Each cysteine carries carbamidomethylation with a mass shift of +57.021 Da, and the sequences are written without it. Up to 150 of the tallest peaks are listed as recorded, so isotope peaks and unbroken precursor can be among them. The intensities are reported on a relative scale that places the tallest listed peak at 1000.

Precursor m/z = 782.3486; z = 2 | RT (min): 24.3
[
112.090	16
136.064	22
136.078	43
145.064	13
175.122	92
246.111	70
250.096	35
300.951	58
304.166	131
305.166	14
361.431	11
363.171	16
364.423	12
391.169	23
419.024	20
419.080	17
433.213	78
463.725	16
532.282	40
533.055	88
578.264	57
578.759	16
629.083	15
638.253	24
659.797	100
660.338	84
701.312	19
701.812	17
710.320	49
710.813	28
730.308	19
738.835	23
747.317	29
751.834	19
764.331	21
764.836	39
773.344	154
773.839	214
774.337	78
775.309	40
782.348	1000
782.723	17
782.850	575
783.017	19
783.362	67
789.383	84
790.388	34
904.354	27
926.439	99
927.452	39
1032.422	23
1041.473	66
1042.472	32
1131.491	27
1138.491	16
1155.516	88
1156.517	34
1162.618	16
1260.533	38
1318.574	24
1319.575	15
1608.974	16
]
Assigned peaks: y1 +R (175.122), y2 +E (304.166), y3 +E (433.213), y4 +V (532.282), y5 +Q (660.338), y6 +E (789.383), y7 +H (926.439), y7²⁺ (463.725), y8 +D (1041.473), y9 +N (1155.516), y9²⁺ (578.264), y10 +Y (1318.574), y10²⁺ (659.797), y11²⁺ +T (710.320), y12²⁺ +G (738.835), b2 +SG (145.064), b3 +T (246.111), b6 +YND (638.253), b7 +H (775.309), b8 +E (904.354), b9 +Q (1032.422), b10 +V (1131.491), b11 +E (1260.533), y9-NH3 (1138.491), y11-H2O²⁺ (701.312), y12-NH3²⁺ (730.308), b4-H2O (391.169), a7 (747.317), p-H2O²⁺ (773.344), p-NH3²⁺ (773.839), p²⁺ (782.348), immonium R-NH3 (112.090), immonium Y (136.078), y11-H2O²⁺ M+1 (701.812), p-NH3²⁺ M+1 (774.337), p²⁺ M+1 (782.850), y6 M+1 (790.388), y8 M+1 (1042.472), y9 M+1 (1156.517), y10 M+1 (1319.575)
Sequences that fit:
  SGTYNDHEQVEER (prob. 99%)
Modifications: none; Theoretical neutral mass: 1562.6597 Da; Explained intensity: 86%; Bonds covered: 12 of 12; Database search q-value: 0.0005; Source protein: Large ribosomal subunit assembly factor BipA (typA, A0A1D2L7H3); Residues: 31-43; Neutral mass: 1562.683 Da; Order taken from the database: none

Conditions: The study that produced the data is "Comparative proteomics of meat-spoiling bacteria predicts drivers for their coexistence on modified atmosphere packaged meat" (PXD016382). Sample details: material: bacterial cells; medium: meat simulation medium; time: exponential growth phase. Proteolytic enzyme: trypsin. How were the spectra acquired? On Q Exactive HF-X, using HCD.